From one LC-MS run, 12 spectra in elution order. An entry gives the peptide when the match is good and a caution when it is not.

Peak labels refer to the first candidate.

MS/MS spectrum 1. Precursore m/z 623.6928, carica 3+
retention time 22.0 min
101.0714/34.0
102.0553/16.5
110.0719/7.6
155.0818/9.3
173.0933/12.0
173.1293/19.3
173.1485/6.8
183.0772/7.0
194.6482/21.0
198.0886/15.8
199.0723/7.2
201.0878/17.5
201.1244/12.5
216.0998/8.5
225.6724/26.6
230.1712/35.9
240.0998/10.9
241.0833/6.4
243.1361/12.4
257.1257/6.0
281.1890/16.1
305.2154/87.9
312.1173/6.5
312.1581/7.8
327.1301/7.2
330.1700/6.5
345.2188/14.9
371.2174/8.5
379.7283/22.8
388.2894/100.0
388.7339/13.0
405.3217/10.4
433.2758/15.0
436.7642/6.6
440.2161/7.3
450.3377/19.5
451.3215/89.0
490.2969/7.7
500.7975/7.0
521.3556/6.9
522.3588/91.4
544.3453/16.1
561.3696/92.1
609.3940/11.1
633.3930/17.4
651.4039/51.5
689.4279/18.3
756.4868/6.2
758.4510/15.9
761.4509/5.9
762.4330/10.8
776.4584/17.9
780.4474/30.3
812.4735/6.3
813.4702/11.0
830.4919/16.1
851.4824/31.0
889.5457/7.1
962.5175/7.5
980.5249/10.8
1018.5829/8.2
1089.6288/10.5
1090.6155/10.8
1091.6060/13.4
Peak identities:
451.3215: y1 +K(+304.21)
689.4279: b3 +(+304.21)-DLR
345.2188: b3^2
776.4584: b4 +S
388.7339: b4^2
1018.5829: y7-H2O
758.4510: b4-H2O
379.7283: b4-H2O^2
305.2154: whole tag
Matches:
1) (+304.21)-DLRSGGSNGNRK(+304.21): 35%
2) other: 65%

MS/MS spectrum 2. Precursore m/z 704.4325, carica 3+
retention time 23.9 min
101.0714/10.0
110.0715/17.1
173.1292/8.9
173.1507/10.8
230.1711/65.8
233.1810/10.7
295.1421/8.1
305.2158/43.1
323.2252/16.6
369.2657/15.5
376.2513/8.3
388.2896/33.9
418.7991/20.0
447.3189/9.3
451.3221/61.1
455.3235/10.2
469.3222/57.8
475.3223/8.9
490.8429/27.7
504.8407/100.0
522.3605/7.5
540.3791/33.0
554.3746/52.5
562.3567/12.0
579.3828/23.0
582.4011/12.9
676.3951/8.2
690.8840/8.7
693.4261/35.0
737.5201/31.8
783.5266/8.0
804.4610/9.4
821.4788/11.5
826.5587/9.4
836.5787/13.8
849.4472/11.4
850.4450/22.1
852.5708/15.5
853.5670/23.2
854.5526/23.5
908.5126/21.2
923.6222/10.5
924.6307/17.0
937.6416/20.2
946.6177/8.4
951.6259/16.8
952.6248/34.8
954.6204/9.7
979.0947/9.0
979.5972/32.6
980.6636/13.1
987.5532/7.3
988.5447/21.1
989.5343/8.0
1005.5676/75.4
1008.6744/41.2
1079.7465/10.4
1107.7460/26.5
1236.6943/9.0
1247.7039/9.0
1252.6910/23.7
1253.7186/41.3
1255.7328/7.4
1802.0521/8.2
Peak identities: none made
Matches: no confident match

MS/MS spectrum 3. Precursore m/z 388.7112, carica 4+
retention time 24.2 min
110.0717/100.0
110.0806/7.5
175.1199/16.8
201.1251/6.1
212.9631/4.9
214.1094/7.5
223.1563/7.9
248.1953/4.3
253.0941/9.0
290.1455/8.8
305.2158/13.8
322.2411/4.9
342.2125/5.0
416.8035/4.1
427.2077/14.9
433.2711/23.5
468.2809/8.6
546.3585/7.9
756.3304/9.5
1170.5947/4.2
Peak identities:
175.1199: y1 +R
290.1455: y2 +D
427.2077: y3 +H
214.1094: y3^2
756.3304: y6 +DVD
433.2711: b1 +(+304.21)-Q
546.3585: b2 +I
342.2125: b3^2 +H
253.0941: int. DH
110.0717: imm. H
305.2158: whole tag
Matches:
1) (+304.21)-QIHLDVDHDR: 95%

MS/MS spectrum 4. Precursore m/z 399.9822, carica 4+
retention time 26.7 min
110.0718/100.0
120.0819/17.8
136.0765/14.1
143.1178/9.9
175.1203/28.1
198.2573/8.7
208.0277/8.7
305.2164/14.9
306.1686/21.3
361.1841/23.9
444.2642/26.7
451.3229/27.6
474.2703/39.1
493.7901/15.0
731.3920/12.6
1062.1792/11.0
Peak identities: none made
Matches: none found

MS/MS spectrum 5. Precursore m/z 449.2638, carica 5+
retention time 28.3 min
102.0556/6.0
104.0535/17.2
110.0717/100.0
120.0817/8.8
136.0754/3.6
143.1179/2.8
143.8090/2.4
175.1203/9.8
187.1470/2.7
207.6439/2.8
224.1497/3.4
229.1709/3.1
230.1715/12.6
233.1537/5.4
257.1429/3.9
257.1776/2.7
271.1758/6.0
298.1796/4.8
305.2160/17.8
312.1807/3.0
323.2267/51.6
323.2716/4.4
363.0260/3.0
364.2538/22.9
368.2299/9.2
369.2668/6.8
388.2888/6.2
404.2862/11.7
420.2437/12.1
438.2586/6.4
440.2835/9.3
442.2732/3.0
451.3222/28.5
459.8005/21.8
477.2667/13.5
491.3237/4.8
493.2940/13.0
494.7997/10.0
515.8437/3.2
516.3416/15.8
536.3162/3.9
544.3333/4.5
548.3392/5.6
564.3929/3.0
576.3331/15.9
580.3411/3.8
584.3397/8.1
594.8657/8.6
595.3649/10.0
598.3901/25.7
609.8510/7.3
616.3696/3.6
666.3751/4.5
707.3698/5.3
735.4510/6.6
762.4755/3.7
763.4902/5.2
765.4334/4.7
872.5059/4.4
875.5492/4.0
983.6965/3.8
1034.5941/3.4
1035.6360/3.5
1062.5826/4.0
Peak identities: none made
Matches: no confident match

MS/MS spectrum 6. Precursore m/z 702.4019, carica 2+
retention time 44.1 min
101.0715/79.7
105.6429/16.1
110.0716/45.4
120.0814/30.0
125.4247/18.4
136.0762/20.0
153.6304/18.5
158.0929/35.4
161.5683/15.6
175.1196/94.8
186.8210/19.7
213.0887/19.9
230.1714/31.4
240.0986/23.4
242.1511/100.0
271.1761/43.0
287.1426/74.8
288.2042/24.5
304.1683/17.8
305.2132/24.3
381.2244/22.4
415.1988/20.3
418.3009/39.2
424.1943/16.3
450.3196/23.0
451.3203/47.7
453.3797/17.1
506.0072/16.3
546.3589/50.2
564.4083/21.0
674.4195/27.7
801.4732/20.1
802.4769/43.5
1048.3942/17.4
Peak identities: none made
Matches: unidentified

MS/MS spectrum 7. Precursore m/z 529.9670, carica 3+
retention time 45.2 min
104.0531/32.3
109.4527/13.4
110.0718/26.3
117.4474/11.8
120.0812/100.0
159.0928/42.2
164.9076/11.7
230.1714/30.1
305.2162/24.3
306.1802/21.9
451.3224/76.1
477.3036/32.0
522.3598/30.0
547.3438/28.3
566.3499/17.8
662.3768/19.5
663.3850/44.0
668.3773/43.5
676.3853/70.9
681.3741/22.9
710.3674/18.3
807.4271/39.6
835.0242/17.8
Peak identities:
451.3224: y1 +K(+304.21)
306.1802: y2^2 +C(+57.02)
668.3773: y3 +G
547.3438: b2 +(+304.21)-LE
676.3853: b3 +E
807.4271: b4 +M
104.0531: imm. M
305.2162: whole tag
Matches:
1) (+304.21)-LEEMLGC(+57.02)K(+304.21): 95%

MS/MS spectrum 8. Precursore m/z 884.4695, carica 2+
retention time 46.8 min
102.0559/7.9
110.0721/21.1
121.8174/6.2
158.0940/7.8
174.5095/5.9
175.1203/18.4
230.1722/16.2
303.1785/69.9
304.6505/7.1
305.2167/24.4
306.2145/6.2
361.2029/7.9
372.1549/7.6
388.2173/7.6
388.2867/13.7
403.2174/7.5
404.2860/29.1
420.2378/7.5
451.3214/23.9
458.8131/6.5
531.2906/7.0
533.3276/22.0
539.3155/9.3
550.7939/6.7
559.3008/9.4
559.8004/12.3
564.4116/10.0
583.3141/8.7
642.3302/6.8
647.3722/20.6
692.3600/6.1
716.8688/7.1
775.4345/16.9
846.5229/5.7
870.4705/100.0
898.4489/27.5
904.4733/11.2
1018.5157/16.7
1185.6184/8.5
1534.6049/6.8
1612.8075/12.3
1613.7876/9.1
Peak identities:
175.1203: y1 +R
303.1785: y2 +Q
531.2906: y4 +LD
870.4705: y7 +PLE
1185.6184: y10 +SLD
583.3141: b2 +(+304.21)-YD
898.4489: b5 +SLD
158.0940: y1-NH3
102.0559: imm. E
305.2167: whole tag
Matches:
1) (+304.21)-YDSLDPLELDQR: 45%
2) other: 55%

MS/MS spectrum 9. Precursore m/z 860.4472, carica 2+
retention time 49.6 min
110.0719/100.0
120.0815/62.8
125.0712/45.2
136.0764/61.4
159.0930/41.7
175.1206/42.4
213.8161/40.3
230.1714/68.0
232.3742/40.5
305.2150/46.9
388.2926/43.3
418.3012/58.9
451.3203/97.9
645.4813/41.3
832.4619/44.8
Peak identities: none made
Matches: none found

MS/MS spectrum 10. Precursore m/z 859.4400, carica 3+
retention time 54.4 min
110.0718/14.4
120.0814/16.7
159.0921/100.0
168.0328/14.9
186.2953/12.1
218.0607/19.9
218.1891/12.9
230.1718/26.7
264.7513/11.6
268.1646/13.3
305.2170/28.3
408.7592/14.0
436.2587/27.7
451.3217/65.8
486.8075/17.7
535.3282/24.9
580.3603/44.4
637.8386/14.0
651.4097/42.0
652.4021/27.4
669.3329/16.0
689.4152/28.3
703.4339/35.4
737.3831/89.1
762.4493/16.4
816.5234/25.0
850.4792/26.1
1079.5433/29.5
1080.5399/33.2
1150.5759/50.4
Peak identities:
451.3217: y1 +K(+304.21)
580.3603: y2 +E
703.4339: b4
816.5234: b5 +L
305.2170: whole tag
Matches:
1) (+304.21)-LTSPLQENSTM(+15.99)SEEEEK(+304.21): 85%
2) other: 15%

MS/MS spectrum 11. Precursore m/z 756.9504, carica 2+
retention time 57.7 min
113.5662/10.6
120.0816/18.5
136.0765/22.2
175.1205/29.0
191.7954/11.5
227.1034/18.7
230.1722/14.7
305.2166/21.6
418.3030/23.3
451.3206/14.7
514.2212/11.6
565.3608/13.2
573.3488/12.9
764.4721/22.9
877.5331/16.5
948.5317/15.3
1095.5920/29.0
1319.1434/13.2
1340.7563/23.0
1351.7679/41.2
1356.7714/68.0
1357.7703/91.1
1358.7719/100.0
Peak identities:
175.1205: y1 +R
948.5317: y8
1095.5920: y9 +F
418.3030: b1 +(+304.21)-L
565.3608: b2 +F
764.4721: b4 +AQ
877.5331: b5 +L
120.0816: imm. F
136.0765: imm. Y
305.2166: whole tag
Matches:
1) (+304.21)-LFAQLLQGYR: 80%
2) other: 20%

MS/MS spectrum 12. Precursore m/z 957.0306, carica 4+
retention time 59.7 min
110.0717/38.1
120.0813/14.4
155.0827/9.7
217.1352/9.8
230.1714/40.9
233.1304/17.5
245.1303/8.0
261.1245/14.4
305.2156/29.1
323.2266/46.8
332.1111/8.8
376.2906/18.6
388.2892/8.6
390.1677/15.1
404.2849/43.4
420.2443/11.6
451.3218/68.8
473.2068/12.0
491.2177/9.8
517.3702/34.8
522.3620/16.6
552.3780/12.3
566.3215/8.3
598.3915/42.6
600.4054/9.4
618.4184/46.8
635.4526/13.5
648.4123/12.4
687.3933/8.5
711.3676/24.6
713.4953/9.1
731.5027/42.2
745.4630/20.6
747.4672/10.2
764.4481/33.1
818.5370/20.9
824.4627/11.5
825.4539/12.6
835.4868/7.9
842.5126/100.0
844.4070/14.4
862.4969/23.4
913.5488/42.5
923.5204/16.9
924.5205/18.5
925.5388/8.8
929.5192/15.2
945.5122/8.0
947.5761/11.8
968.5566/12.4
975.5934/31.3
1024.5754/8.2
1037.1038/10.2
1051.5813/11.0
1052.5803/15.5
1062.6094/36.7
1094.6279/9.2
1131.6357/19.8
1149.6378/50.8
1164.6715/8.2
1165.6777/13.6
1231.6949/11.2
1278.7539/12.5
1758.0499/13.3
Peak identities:
404.2849: b1 +(+304.21)-V
517.3702: b2 +L
618.4184: b3 +T
731.5027: b4 +L
818.5370: b5 +S
947.5761: b6 +E
600.4054: b3-H2O
713.4953: b4-H2O
648.4123: b9-H2O^2
376.2906: a1
120.0813: imm. F
305.2156: whole tag
Matches:
1) (+304.21)-VLTLSERPLDFLDLERPLPTPQSEESRAVGR: 60%
2) other: 40%

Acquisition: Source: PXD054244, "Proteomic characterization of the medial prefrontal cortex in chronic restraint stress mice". The specimen is from Mus musculus. Protease used: trypsin. MS used: Orbitrap Fusion Lumos.